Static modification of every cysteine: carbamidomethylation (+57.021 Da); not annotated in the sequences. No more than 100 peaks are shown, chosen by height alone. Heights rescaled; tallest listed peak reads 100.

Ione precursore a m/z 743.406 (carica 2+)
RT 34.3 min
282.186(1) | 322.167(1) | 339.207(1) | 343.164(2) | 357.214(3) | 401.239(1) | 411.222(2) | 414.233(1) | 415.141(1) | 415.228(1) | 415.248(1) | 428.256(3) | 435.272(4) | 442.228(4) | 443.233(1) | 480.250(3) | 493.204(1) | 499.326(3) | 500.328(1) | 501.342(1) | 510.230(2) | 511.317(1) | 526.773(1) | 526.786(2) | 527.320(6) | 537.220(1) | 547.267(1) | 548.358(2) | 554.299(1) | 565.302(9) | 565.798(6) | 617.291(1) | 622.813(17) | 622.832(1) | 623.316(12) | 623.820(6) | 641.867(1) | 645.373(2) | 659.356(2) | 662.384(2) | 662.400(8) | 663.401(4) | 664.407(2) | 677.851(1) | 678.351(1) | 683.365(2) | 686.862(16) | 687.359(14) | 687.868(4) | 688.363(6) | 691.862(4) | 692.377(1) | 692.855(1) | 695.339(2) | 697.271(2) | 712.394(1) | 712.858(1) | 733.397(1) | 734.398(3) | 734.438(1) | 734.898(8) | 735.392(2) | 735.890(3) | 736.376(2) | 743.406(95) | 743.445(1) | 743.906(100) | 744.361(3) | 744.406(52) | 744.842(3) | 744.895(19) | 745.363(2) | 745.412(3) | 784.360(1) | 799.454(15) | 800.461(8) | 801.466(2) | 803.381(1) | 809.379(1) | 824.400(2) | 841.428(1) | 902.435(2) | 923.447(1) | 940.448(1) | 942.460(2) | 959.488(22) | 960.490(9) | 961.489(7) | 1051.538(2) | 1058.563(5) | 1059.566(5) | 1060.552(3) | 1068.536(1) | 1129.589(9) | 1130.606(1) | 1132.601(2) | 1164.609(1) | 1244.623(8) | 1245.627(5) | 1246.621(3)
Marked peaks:
- 435.272: y3 +LFR
- 548.358: y4 +L
- 662.400: y5 +N
- 799.454: y6 +H
- 959.488: y7 +C
- 480.250: y7(2+)
- 1058.563: y8 +V
- 1129.589: y9 +A
- 565.302: y9(2+)
- 1244.623: y10 +D
- 622.813: y10(2+)
- 686.862: y11(2+) +K
- 357.214: b3 +LKD
- 428.256: b4 +A
- 527.320: b5 +V
- 824.400: b7 +CH
- 1051.538: b9 +NL
- 1164.609: b10 +L
- 645.373: y5-NH3
- 942.460: y7-NH3
- 677.851: y11-H2O(2+)
- 339.207: b3-H2O
- 411.222: b4-NH3
- 499.326: a5
- 734.398: parent-H2O(2+)
- 734.898: parent-NH3(2+)
- 743.406: parent(2+)
- 414.233: internal-KDAV
- 500.328: a5 13C
- 565.798: y9(2+) 13C
- 623.316: y10(2+) 13C
- 623.820: y10(2+) 13C2
- 663.401: y5 13C
- 664.407: y5 13C2
- 678.351: y11-H2O(2+) 13C
- 687.359: y11(2+) 13C
- 743.906: parent(2+) 13C
- 744.406: parent(2+) 13C2
- 800.461: y6 13C
- 801.466: y6 13C2
- 960.490: y7 13C
- 961.489: y7 13C2
- 1059.566: y8 13C
- 1245.627: y10 13C
- 1246.621: y10 13C2
First choice: LKDAVCHNLLFR
Est. probability: 0.99
PTMs: only the fixed ones; Elemental formula: C66H108N20O17S; Theoretical neutral mass: 1484.7922 Da; Matched intensity: 81%; Backbone bonds with an ion: 10 of 11; Observed mass: 1484.797 Da

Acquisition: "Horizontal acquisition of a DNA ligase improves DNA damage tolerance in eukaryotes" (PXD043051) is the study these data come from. Derived from Adineta vaga. Experimental condition: material: whole animal soluble protein extract. The digestion used trypsin. Instrument | timsTOF Pro.